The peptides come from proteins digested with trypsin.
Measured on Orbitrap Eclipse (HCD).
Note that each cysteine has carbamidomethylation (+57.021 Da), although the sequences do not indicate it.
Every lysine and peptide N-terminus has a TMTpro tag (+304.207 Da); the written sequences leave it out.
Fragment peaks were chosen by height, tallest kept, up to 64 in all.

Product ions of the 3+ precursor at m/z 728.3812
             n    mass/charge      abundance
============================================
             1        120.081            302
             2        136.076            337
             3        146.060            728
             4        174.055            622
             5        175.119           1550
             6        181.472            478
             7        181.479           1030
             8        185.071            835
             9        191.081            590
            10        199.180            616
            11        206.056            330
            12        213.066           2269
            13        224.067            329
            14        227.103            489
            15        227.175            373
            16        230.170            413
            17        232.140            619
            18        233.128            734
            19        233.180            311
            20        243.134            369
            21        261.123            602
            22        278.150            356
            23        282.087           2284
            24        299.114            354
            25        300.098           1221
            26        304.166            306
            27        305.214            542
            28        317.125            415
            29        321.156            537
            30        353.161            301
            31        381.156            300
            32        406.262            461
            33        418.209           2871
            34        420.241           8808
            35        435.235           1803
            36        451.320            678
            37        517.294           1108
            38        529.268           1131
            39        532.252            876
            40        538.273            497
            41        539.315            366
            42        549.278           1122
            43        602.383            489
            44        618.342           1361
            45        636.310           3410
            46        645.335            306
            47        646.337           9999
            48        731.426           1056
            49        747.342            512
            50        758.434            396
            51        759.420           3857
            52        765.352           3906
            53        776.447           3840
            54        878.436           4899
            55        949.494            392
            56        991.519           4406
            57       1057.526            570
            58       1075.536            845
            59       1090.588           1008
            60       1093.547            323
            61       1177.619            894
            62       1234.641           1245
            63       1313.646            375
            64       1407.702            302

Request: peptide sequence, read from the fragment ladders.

The precursor has m/z 728.3812 and charge 3+, which gives a neutral mass of 2182.122 Da.

y series, reading in from the C-terminus, initial value water plus a proton (19.018):
y1 175.119: +156.101 = R
y3 435.235: +260.116 = a mass that would fit L/I + M(+15.99), or P + Y
y4 549.278: +114.043 = N
y5 636.310: +87.032 = S
y6 765.352: +129.042 = E
y7 878.436: +113.084 = L/I
y8 991.519: +113.083 = L/I
y9 1090.588: +99.069 = V
y10 1177.619: +87.031 = S
y11 1234.641: +57.022 = G
Between the last y ion and the whole peptide (MH+): 948.49 = a stretch of undetermined residues

The b series goes from the N-terminus, and its starting value is a proton (1.007):
b1 420.241: +419.234 = D with the terminal +304.21
b2 517.294: +97.053 = P
b3 646.337: +129.043 = E
b4 759.420: +113.083 = L/I
b5 949.494: +190.074 = W(+3.99)
b7 1093.547: +144.053 = a mass that would fit G + S

That gives DPELW(kyn)GSVLLESN<gap 260.116>R; these steps do not settle the rest. Each L may be isoleucine.

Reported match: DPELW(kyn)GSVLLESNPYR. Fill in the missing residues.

PY weighs 260.116, for the gap of 260.116.
Calculated mass 2182.123 Da; observed 2182.122 Da.

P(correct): 90%
Explained peaks: 136.076: imm(Y), 175.119: y1, 199.180: internal LL-CO, 227.103: internal PE, 227.175: internal LL, 233.128: internal PY-CO, 243.134: internal EL, 261.123: internal PY, 304.166: internal LW(kyn), 305.214: intact tag, 321.156: y2-NH3, 418.209: y3-NH3, 420.241: b1, 435.235: y3, 517.294: b2, 532.252: y4-NH3, 549.278: y4, 618.342: a3, 636.310: y5, 646.337: b3, 731.426: a4, 747.342: y6-H2O, 759.420: b4, 765.352: y6, 878.436: y7, 949.494: b5, 991.519: y8, 1075.536: b7-H2O, 1090.588: y9, 1093.547: b7, 1177.619: y10, 1234.641: y11, 1407.702: y12-NH3